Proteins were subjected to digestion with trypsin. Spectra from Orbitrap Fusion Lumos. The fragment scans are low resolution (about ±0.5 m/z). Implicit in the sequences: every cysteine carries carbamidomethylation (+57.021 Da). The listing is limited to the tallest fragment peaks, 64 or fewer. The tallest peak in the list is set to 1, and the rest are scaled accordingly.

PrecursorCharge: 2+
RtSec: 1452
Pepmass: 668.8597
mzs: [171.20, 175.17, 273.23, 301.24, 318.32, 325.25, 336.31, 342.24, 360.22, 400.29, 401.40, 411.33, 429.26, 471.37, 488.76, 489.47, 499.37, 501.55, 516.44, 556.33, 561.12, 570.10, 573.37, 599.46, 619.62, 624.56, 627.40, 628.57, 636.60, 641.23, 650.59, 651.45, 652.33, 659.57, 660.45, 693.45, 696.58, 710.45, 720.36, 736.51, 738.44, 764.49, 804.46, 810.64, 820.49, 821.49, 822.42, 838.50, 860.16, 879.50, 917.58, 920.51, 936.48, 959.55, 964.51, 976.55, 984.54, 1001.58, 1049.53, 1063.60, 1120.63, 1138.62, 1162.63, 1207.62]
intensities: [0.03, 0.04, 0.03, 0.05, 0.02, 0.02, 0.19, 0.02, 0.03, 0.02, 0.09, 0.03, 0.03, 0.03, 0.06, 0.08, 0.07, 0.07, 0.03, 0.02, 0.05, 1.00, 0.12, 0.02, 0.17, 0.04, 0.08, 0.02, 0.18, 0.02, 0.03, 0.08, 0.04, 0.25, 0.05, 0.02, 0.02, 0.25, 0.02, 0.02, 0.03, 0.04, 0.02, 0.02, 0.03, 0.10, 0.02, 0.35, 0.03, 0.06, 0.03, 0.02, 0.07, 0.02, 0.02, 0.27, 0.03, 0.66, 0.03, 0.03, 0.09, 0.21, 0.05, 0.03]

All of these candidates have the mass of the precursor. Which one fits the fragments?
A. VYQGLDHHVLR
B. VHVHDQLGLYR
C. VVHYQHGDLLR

C fits best. b and y ions matched in the spectrum: 5 for A, 6 for B and 20 for C.

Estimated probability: 0.99
Identified fragments: 171.20 is a2, 175.17 is y1, 318.32 is b3-H2O, 336.31 is b3, 401.40 is y3, 471.37 is a4, 516.44 is y4, 556.33 is y5-NH3, 570.10 is y9++, 573.37 is y5, 619.62 is y10++, 627.40 is b5, 628.57 is b5 iso1, 693.45 is y6-NH3, 710.45 is y6, 736.51 is a6, 764.49 is b6, 804.46 is b7-NH3, 820.49 is y7-H2O, 821.49 is b7, 822.42 is b7 iso1, 838.50 is y7, 936.48 is b8, 984.54 is y8-NH3, 1001.58 is y8, 1049.53 is b9, 1120.63 is y9-H2O, 1138.62 is y9, 1162.63 is b10